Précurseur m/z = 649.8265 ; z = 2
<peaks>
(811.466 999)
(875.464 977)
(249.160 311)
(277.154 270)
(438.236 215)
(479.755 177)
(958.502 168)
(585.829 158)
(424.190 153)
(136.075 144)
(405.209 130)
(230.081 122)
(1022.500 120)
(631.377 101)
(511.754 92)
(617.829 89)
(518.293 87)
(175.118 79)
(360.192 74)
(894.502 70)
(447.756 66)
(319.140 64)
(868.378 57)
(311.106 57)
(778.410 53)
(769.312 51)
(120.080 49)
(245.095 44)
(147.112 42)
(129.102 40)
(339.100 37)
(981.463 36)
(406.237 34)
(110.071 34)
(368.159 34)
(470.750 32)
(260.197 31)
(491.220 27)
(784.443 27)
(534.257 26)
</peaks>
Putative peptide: LYM[Oxidation]PM[Oxidation]LITER
Confidence: secure, 99%
PTMs: oxidation on M3 and oxidation on M5; Theoretical neutral mass: 1297.6410 Da; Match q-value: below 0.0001; Residues the ladder does not order: L1-Y2, T8-E9
Explained peaks:
<peaks>
(811.466 999) <y7-CH4SO+>
(875.464 977) <y7+>
(249.160 311) <a2+>
(277.154 270) <b2+>
(438.236 215) <y7++>
(479.755 177) <y8-CH4SO++>
(958.502 168) <y8-CH4SO+>
(585.829 158) <?>
(424.190 153) <b3+>
(136.075 144) <imm. Y>
(405.209 130) <y3+>
(230.081 122) <?>
(1022.500 120) <y8+>
(631.377 101) <y5+>
(511.754 92) <y8++>
(617.829 89) <p-CH4SO++>
(518.293 87) <y4+>
(175.118 79) <y1+>
(360.192 74) <b3-CH4SO+>
(894.502 70) <?>
(447.756 66) <?>
(319.140 64) <?>
(868.378 57) <?>
(311.106 57) <internal-YM[Oxidation]>
(778.410 53) <y6+>
(769.312 51) <?>
(120.080 49) <?>
(245.095 44) <internal-M[Oxidation]P>
(147.112 42) <?>
(129.102 40) <?>
(339.100 37) <?>
(981.463 36) <?>
(406.237 34) <y7-CH4SO++>
(110.071 34) <?>
(368.159 34) <?>
(470.750 32) <?>
(260.197 31) <?>
(491.220 27) <?>
(784.443 27) <?>
(534.257 26) <?>
</peaks>

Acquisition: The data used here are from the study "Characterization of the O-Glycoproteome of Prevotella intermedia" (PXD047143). This one is from Prevotella intermedia ATCC 25611 = DSM 20706. Conditions of this sample: strain: ATCC 25611. enzyme=trypsin. Instrument = Orbitrap Fusion Lumos.